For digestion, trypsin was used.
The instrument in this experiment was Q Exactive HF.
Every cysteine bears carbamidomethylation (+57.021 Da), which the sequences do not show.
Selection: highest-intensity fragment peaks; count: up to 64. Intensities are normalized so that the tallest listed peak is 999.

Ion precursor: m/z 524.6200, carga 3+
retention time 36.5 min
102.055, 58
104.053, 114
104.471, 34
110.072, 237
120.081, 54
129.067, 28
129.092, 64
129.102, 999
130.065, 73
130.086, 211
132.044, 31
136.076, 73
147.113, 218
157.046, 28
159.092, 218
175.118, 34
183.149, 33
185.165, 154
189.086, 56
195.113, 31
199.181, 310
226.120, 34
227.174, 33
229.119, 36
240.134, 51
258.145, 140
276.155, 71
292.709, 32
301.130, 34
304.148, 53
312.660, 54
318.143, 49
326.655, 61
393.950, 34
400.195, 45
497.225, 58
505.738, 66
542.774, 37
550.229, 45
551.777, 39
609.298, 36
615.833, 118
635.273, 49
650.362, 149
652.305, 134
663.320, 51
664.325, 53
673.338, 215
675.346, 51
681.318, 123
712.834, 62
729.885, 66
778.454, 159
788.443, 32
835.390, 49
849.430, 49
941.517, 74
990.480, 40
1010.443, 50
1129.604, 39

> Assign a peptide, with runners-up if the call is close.
#1 LLDTSTYKEAFRK - very strong

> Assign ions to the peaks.
immonium E	102.055
immonium F	120.081
y1-H2O	129.102
y1-NH3	130.086
immonium Y	136.076
y1	147.113
a2	199.181
b2	227.174
y10^2	615.833
y5	650.362
y11-H2O^2	664.325
y11^2	673.338
y12^2	729.885
y6	778.454
y7	941.517
y9	1129.604

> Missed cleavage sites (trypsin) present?
2 missed: after K8 and R12.

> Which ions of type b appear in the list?
b2.

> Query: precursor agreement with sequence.
That is an error of +1.7 ppm, since the calculated m/z is 524.6191.

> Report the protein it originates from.
Phosphomevalonate kinase (PMVK, Q15126), residues 62 to 74.